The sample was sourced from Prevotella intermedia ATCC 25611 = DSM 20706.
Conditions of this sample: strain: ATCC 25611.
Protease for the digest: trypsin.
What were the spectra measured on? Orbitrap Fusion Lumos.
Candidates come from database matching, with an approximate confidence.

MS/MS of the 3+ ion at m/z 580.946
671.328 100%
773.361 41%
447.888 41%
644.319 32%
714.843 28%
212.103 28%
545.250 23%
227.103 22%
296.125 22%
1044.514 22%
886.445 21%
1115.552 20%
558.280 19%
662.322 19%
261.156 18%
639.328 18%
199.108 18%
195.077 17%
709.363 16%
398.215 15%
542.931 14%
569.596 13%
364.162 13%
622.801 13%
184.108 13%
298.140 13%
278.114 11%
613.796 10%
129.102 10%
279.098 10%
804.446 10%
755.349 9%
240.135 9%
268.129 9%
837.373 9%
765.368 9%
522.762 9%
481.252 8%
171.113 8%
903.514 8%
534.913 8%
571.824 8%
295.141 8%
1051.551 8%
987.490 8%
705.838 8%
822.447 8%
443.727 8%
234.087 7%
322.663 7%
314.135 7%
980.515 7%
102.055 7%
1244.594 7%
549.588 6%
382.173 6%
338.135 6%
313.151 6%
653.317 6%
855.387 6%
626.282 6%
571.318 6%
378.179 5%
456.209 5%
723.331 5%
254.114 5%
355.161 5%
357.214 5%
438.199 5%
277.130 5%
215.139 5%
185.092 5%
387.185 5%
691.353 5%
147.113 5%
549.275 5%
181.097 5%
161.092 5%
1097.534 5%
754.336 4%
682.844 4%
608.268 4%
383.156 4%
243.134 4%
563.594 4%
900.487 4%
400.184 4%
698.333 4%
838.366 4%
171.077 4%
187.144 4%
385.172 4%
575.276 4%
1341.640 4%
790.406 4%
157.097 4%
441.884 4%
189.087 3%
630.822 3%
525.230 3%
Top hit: NPTSPEAGTLEVM[Oxidation]HNK
Confidence in the match: 98%
Not ruled out: none close
Modifications: oxidation on M13
Matched intensity: 79%
Cleavages seen: 15 of 15
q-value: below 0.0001
Neutral mass: 1739.816 Da
Order not shown by the fragments: none
Fragment ions:
102.055: imm. E
129.102: y1-H2O
147.113: y1
157.097: internal SP-CO
161.092: internal TS-CO
171.077: internal TS-H2O
171.113: internal PT-CO
181.097: internal PT-H2O
184.108: a2
185.092: internal SP
187.144: internal TL-CO
189.087: internal TS
195.077: b2-NH3
199.108: internal PT
212.103: b2
215.139: internal TL
227.103: internal PE
243.134: internal LE
261.156: y2
295.141: b3-H2O
296.125: b3-NH3
298.140: internal PEA
313.151: b3
314.135: internal SPE
322.663: y5 2+
355.161: internal PEAG
378.179: y6-H2O 2+
382.173: b4-H2O
383.156: b4-NH3
385.172: internal SPEA
387.185: y6 2+
398.215: y3
400.184: b4
443.727: y7 2+
456.209: internal PEAGT
481.252: y4-CH4SO
522.762: y9 2+
542.931: y15 3+
545.250: y4
549.275: y10-H2O 2+
558.280: y10 2+
575.276: p-NH3 3+
608.268: b6-H2O
613.796: y11-H2O 2+
622.801: y11 2+
626.282: b6
639.328: y12-CH4SO 2+
644.319: y5
662.322: y12-H2O 2+
671.328: y12 2+
682.844: y13-CH4SO 2+
705.838: y13-H2O 2+
709.363: y6-CH4SO
714.843: y13 2+
754.336: b8
755.349: y6-H2O
765.368: y14 2+
773.361: y6
822.447: y7-CH4SO
837.373: b9-H2O
838.366: b9-NH3
855.387: b9
886.445: y7
980.515: y9-CH4SO
987.490: y8
1044.514: y9
1051.551: y10-CH4SO
1097.534: y10-H2O
1115.552: y10
1244.594: y11
1341.640: y12